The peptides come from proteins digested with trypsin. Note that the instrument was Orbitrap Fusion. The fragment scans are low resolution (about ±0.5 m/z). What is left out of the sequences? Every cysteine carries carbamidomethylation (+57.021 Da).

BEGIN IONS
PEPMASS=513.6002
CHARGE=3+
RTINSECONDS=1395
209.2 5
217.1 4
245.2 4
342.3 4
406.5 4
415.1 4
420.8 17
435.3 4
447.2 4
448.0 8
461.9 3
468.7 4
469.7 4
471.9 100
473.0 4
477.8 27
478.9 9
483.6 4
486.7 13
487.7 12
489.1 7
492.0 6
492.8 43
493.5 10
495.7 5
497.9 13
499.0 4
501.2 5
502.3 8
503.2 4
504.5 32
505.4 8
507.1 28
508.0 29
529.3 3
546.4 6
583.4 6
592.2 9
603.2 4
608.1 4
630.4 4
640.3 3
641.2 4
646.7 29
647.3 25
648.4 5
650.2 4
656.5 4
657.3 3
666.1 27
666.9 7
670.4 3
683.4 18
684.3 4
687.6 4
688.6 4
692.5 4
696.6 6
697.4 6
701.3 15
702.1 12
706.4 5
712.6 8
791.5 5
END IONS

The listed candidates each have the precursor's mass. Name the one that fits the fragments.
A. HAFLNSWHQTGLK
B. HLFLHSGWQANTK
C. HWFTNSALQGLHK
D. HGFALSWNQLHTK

A
Matched b and y ion counts: 14 for A, 5 for B, 4 for C and 6 for D.

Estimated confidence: confident
Interpreted peaks: 666.1 = y11++, 683.4 = y6, 701.3 = y12++, 592.2 = y10++, 546.4 = y5, 209.2 = b2, 684.3 = y6 isotope, 670.4 = b6